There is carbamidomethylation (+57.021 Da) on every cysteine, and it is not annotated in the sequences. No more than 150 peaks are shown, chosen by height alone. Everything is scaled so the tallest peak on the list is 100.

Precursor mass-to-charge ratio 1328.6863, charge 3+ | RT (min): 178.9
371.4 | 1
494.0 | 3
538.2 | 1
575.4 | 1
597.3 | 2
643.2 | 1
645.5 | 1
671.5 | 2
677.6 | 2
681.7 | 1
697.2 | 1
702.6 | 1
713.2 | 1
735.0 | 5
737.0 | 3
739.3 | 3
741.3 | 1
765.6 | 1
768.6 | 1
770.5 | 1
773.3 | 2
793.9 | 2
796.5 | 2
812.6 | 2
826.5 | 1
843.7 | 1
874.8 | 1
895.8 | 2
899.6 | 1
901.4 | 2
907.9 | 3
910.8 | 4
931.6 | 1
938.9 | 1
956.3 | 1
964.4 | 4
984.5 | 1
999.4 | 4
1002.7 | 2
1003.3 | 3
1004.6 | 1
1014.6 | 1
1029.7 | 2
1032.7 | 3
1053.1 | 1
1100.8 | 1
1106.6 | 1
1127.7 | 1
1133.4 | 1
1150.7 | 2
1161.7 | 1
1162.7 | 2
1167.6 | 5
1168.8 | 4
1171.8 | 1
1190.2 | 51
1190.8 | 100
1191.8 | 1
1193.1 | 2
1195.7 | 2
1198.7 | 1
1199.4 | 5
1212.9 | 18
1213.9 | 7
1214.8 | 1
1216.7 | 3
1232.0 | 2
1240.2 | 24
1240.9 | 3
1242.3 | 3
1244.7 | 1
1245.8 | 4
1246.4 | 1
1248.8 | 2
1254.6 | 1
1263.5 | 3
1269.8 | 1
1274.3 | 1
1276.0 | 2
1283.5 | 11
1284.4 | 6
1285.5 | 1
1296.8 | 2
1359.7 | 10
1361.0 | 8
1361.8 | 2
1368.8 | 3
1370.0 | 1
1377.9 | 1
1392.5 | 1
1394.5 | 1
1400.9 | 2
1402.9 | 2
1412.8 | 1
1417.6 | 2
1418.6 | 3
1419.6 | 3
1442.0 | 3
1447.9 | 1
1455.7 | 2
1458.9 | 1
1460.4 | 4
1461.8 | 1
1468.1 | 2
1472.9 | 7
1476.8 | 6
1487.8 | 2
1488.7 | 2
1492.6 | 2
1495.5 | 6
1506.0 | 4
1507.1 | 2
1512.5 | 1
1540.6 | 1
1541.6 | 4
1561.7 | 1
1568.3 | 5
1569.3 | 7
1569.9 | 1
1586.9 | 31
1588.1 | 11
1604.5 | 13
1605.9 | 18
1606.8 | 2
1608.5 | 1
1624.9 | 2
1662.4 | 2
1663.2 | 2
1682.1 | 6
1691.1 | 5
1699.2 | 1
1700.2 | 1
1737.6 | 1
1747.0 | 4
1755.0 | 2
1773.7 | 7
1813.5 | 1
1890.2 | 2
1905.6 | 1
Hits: not identified
Measured neutral mass: 3983.037 Da

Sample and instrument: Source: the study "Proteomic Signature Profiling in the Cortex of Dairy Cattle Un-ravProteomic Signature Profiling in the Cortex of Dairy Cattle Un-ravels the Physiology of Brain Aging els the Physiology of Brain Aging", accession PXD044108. Sampled organism(s): Bos taurus. Sample details: material: brain cortex; health: healthy; treatment: adult (7-12 years). enzyme=trypsin. MS/MS on LTQ Orbitrap, fragmentation by CID. Fragment tolerance: 0.5 m/z.